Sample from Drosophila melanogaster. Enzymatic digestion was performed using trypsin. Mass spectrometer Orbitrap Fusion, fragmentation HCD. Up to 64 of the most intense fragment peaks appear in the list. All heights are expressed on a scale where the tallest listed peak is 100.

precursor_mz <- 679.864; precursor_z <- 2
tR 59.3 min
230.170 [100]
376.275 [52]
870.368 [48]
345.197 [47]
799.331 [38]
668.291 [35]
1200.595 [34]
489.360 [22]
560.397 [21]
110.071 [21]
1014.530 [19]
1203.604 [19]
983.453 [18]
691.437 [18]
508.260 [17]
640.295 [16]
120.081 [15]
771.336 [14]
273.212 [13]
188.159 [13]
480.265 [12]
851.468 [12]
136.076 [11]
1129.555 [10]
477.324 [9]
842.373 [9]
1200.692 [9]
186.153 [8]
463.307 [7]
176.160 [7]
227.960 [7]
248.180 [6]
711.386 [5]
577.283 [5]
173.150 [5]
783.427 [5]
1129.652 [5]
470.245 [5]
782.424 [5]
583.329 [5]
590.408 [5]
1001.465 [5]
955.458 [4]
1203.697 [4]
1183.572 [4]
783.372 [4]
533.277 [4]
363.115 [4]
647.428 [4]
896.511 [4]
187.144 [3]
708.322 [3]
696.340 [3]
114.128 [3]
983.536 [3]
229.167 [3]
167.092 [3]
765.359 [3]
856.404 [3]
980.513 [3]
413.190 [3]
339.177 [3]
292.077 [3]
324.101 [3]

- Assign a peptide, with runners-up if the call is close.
  (+229.16)-DYC(+57.02)MALK(+229.16) (0.99)

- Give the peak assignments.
  376.275  y1+
489.360  y2+
560.397  y3+
691.437  y4+
851.468  y5+
1014.530  y6+
345.197  b1+
508.260  b2+
668.291  b3+
799.331  b4+
870.368  b5+
983.453  b6+
480.265  a2+
640.295  a3+
771.336  a4+
842.373  a5+
955.458  a6+
292.077  internal-C(+57.02)M
324.101  internal-YC(+57.02)
363.115  internal-C(+57.02)MA
136.076  Imm-Y
230.170  intact tag

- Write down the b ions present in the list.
  b1, b2, b3, b4, b5 and b6.